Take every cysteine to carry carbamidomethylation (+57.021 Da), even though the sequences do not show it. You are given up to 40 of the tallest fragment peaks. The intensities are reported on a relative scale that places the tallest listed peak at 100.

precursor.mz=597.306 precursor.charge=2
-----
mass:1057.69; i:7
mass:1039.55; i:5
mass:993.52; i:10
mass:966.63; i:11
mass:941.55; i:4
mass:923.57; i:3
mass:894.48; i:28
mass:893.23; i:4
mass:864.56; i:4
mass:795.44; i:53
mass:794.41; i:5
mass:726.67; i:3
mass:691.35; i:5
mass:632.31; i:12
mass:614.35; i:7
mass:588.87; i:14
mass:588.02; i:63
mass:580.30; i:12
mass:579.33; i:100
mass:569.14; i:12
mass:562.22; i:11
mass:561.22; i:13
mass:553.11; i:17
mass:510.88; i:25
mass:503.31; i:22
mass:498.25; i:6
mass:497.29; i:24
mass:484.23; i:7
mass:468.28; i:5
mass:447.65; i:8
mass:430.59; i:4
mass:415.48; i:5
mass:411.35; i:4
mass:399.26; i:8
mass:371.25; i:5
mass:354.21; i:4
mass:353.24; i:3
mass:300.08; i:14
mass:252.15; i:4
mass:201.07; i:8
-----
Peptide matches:
1. AEVVYEPNHK[+8.0142] (confident)
PTMs: a heavy SILAC label on K10
Chemical formula: C47[13C]6H80N12[15N]2O17
Monoisotopic mass: 1192.5968 Da
Intensity explained: 49%
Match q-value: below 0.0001
Protein: Proline--tRNA ligase (proS, A6QGG3)
Location: 236-245
Neutral mass: 1192.597 Da
Order not shown by the fragments: A1-E2, P7-H9
Explained peaks:
y4: 503.31
y5: 632.31
y6: 795.44
y7: 894.48
y7 2+: 447.65
y8: 993.52
y8 2+: 497.29
b2: 201.07
b3: 300.08
b4: 399.26
b6: 691.35
b9: 1039.55
y5-H2O: 614.35
a4: 371.25
precursor-H2O 2+: 588.02

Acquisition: The analysed material came from Staphylococcus aureus subsp. aureus str. Newman. The sample: strain: Newman; material: cells; medium: chemically defined medium without methionine; treatment: methionine addition after methionine deprivation; dose: 10 mM methionine. Protease for the digest: trypsin. Expect fragment mass errors of up to 0.5 m/z.